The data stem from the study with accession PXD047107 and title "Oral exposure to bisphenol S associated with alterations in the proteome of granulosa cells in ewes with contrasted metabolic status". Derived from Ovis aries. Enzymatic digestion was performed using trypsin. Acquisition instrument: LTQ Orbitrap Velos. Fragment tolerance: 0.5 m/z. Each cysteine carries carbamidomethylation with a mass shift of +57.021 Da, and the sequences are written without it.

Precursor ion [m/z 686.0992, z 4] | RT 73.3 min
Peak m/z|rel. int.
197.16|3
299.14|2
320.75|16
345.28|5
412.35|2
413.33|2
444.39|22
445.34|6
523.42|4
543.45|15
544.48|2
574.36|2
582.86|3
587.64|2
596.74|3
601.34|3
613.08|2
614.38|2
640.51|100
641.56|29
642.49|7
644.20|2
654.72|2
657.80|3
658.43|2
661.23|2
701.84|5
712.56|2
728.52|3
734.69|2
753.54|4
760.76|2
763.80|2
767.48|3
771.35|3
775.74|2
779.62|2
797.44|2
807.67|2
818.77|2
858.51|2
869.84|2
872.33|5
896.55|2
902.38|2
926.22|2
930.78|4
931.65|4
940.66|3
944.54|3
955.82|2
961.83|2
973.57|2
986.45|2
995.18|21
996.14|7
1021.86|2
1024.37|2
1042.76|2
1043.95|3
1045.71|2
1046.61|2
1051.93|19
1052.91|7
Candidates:
1. KTFSHELSDFGLESTTGEIPVVAVR, carrying a sodium ion in place of a proton (+21.982 Da) at an undetermined site: 40%
Observed mass: 2740.368 Da
Fragment matches: 640.51 -> y(6), 641.56 -> y(6) M+1, 444.39 -> y(4), 995.18 -> b(18)^2+, 1051.93 -> b(19)^2+, 320.75 -> y(6)^2+, 543.45 -> y(5), 445.34 -> y(4) M+1, 345.28 -> y(3), 753.54 -> y(7), 523.42 -> b(9)^2+, 601.34 -> b(5), 1045.71 -> b(9), 544.48 -> y(5) M+1, 1046.61 -> b(9) M+1